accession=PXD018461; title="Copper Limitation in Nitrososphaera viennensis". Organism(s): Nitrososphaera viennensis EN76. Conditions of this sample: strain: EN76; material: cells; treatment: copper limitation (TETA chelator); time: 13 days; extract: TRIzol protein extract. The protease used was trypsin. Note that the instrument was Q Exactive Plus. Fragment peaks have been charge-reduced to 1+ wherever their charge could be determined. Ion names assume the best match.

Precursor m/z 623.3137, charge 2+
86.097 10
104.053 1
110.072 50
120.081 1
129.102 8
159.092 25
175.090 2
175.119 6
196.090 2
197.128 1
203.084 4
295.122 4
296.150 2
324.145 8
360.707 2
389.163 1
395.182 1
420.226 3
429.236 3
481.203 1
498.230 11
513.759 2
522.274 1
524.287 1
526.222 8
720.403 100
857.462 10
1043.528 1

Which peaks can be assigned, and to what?
104.053 = imm M; 110.072 = imm H; 120.081 = imm F; 159.092 = imm W; 175.090 = a2; 175.119 = y1; 197.128 = int. PV; 203.084 = b2; 296.150 = int. WH-28; 324.145 = int. WH; 360.707 = y6^2; 389.163 = b3; 395.182 = int. AWH; 420.226 = y7-18^2; 429.236 = y7^2; 498.230 = a4; 513.759 = y8-17^2; 522.274 = y8^2; 526.222 = b4; 720.403 = y6; 857.462 = y7

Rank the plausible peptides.
MAWHPVTFTR
Probability: 99%
Other contenders: none

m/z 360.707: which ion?
mz=360.707; ion=y6^2; description=the last 6 residues (PVTFTR), charge 2+

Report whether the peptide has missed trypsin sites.
It has none.

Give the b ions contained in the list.
b2, b3 and b4.